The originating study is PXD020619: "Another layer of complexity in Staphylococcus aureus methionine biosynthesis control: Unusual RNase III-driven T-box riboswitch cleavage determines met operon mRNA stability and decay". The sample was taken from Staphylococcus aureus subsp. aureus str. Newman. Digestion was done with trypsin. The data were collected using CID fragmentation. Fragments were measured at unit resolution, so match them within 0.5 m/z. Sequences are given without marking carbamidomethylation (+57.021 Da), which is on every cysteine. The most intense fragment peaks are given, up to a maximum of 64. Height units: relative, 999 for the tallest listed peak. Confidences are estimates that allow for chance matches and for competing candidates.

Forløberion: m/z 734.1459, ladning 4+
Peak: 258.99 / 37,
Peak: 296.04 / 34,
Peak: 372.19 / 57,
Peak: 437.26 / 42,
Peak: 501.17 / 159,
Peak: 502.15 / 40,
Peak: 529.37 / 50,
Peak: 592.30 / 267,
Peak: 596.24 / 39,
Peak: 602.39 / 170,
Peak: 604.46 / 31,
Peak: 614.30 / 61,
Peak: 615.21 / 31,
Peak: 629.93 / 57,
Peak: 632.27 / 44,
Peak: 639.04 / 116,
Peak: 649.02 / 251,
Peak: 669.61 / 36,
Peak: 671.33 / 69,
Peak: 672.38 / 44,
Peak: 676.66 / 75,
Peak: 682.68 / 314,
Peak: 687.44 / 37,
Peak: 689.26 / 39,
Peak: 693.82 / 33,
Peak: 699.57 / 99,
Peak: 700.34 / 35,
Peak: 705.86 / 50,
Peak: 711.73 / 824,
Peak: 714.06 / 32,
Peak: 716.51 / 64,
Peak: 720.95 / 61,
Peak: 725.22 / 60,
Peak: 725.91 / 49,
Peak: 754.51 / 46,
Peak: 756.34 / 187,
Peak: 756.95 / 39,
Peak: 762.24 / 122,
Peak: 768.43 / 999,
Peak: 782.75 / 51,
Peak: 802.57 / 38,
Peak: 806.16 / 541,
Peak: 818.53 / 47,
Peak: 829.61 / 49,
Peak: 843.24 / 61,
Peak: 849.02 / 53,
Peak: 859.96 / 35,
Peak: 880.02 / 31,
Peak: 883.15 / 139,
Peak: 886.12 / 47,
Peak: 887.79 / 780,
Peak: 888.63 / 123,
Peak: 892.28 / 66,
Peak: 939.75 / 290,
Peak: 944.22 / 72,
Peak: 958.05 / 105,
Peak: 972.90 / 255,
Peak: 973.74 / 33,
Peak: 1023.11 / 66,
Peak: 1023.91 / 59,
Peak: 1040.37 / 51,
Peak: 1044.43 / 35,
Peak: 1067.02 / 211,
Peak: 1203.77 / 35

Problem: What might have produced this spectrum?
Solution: EMEEIGLSTGLPLVLHGGTGIPTKDIQK, high

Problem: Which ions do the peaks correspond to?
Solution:
372.19,b3-H2O+
501.17,b4-H2O+
502.15,b4-H2O+ iso1
592.30,y17+++
632.27,b5+
649.02,y19+++
671.33,b6-H2O+
682.68,y20+++
689.26,b6+
711.73,y21+++
762.24,y23-H2O+++
768.43,y23+++
806.16,y24+++
829.61,y7+
887.79,y17++
944.22,y18++
972.90,y19++
1023.11,y20++
1067.02,y21++